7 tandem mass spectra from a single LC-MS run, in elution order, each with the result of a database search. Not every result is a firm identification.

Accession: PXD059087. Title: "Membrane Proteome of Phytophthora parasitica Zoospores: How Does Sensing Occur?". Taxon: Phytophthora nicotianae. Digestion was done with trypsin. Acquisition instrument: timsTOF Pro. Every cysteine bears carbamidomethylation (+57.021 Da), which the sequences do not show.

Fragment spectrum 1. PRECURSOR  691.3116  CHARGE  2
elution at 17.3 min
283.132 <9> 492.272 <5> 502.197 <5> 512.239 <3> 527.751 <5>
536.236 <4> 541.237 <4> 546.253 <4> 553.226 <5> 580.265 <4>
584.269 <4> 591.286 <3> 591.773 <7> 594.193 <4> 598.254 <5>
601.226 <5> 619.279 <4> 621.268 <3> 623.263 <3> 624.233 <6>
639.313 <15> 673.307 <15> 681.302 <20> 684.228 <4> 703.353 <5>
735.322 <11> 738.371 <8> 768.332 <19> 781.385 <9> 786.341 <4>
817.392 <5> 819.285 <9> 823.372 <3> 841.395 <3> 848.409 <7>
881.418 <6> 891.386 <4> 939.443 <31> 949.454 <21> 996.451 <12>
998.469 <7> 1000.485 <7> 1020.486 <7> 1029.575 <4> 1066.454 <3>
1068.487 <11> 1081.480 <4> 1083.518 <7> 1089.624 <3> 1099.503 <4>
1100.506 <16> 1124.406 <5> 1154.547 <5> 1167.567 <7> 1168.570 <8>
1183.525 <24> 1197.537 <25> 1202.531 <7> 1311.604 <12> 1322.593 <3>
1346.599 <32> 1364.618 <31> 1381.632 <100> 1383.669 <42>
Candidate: KYVTASMCGTTY
ID confidence: 45%
Other contenders: none
Observed mass: 1380.609 Da
Assigned peaks:
y2	283.132
y5	601.226
y7	819.285
b4	492.272
b7	781.385
b10	1099.503
b10-H2O	1081.480
b10-H2O 2+	541.237
b11-NH3	1183.525
b11-H2O 2+	591.773

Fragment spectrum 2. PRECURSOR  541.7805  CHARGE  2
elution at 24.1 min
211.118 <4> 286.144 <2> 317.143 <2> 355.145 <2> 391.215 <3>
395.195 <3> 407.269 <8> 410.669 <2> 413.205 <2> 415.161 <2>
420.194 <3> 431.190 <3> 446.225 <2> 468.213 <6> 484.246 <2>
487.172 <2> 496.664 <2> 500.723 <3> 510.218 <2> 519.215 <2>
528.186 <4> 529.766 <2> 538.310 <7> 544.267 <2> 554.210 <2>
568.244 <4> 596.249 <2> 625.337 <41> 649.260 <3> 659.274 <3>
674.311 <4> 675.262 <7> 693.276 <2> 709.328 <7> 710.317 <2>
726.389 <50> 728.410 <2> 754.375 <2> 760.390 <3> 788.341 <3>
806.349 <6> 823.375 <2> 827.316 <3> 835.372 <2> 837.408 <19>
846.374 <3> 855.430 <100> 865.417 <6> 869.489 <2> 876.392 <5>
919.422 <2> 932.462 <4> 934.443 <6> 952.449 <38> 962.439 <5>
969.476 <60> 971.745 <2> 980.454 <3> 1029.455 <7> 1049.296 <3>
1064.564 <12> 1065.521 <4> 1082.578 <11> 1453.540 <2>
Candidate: LNQ[Deamidated]TSMFIK
ID confidence: 98%
Other contenders: none
Modifications: deamidation on Q3 | Calculated mass: 1081.5478 Da | Explained intensity: 65% | Observed mass: 1081.546 Da | Order not shown by the fragments: I8-K9
Assigned peaks:
y3	407.269
y4	538.310
y5	625.337
y6	726.389
y7	855.430
y8	969.476
b7	823.375
y7-H2O	837.408
y8-NH3	952.449
b6-NH3	659.274
b7-NH3	806.349
b8-NH3	919.422

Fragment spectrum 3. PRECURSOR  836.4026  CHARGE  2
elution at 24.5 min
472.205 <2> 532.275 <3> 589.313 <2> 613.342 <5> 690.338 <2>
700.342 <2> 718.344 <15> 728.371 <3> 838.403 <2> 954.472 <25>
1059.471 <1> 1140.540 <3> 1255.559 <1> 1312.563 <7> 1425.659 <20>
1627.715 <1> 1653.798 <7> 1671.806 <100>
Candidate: FVLGDGEPEDPQAAAR
ID confidence: 90%
Other contenders: none
Modifications: none | Calculated mass: 1670.7900 Da | Explained intensity: 92% | Observed mass: 1670.791 Da | Peptide ends: one end was not made by the enzyme | Order not shown by the fragments: F1-V2, G6-E7, P8-E9, P11-R16
Assigned peaks:
y6	613.342
y7	728.371
y9	954.472
y11	1140.540
y12	1255.559
y13	1312.563
y14	1425.659
b5	532.275
b7	718.344
b10	1059.471
b7-H2O	700.342
parent	1671.806

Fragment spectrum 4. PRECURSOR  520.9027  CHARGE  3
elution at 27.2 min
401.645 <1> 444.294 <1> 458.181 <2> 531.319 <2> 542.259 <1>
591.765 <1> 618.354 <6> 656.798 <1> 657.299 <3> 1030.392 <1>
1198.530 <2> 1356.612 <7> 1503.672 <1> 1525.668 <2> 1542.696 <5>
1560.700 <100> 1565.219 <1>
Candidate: GFGTDENALSSAVVR + a calcium ion in place of two protons (+37.947 Da) (site open)
ID confidence: 90%
Other contenders: none
Observed mass: 1559.686 Da
Assigned peaks:
y4	444.294
y5	531.319
y6	618.354
y10 2+	542.259
y11	1198.530
y13	1356.612
y14	1503.672
b10	1030.392
parent	1560.700

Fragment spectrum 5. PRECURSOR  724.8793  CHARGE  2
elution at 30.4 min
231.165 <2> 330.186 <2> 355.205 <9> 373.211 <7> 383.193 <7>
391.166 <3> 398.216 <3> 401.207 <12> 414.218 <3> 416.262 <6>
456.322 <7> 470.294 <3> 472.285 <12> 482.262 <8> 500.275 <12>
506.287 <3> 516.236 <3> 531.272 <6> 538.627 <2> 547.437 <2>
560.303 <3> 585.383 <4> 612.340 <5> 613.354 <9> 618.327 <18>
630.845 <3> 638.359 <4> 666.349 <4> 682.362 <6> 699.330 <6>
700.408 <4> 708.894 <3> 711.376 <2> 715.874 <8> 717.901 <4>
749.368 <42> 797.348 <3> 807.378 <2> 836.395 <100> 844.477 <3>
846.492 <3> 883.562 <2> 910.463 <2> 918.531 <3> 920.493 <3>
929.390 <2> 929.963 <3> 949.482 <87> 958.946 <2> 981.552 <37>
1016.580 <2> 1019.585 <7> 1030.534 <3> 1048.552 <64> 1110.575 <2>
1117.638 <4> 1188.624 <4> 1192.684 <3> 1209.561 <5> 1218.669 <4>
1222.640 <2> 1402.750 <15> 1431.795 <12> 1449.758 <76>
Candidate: ETGIVLSMSDGIAR
ID confidence: 99%
Other contenders: none
Modifications: none | Calculated mass: 1447.7341 Da | Explained intensity: 56% | Observed mass: 1447.744 Da | Peptide ends: one end was not made by the enzyme | Order not shown by the fragments: E1-T2, G3-I4, S9-D10, G11-R14
Assigned peaks:
y4	416.262
y6	618.327
y7	749.368
y8	836.395
y9	949.482
y10	1048.552
y12	1218.669
b4	401.207
b5	500.275
b6	613.354
y10-H2O	1030.534
b4-H2O	383.193
b5-H2O	482.262
a4	373.211
parent-H2O 2+	715.874

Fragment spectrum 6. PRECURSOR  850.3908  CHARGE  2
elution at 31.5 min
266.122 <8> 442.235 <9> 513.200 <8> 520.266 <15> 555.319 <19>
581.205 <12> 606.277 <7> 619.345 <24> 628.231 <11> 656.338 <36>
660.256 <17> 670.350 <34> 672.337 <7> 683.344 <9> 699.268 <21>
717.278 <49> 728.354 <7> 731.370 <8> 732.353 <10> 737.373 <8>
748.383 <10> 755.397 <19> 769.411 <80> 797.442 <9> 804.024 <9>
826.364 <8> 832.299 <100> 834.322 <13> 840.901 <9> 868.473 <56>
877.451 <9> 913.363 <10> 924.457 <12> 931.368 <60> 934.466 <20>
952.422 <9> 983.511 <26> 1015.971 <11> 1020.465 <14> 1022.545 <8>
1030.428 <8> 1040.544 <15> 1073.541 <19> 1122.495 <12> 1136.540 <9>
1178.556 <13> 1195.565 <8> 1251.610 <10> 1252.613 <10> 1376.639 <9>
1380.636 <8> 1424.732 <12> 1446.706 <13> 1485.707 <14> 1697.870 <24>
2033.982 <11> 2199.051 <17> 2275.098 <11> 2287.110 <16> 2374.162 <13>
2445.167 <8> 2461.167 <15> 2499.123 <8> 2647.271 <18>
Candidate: AIAADIDVVDGPNDEGE
ID confidence: 99%
Other contenders: none
Modifications: none | Calculated mass: 1698.7584 Da | Explained intensity: 48% | Observed mass: 1698.767 Da | Peptide ends: one end was not made by the enzyme | Order not shown by the fragments: A1-D5, P12-N13, D14-E17
Assigned peaks:
y6	660.256
y7	717.278
y8	832.299
y9	931.368
y10	1030.428
b5	442.235
b6	555.319
b7	670.350
b8	769.411
b9	868.473
b10	983.511
b11	1040.544
b13	1251.610
y7-H2O	699.268
y9-H2O	913.363
int PNDEG	513.200
b13 isotope	1252.613

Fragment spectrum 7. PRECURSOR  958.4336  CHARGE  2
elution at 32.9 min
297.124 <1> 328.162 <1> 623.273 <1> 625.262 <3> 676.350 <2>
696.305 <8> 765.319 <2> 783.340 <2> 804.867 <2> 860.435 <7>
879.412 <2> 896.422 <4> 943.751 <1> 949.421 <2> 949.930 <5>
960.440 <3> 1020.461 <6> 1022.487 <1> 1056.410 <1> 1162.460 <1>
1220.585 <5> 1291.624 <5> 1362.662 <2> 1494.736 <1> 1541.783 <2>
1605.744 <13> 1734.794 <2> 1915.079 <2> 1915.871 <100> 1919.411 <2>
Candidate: YFQ[Deamidated]NAASICPSSWVER
ID confidence: 65%
Other contenders: YFQN[Deamidated]AASICPSSWVER [35%]
Localization is not certain.
Observed mass: 1914.853 Da
Assigned peaks (best match):
y5	676.350
y7	860.435
y8	1020.461
y10	1220.585
y11	1291.624
y12	1362.662
y14	1605.744
b5	625.262
b6	696.305
b7	783.340
b8	896.422
y15-H2O	1734.794
b7-H2O	765.319
parent-NH3 2+	949.930
parent	1915.871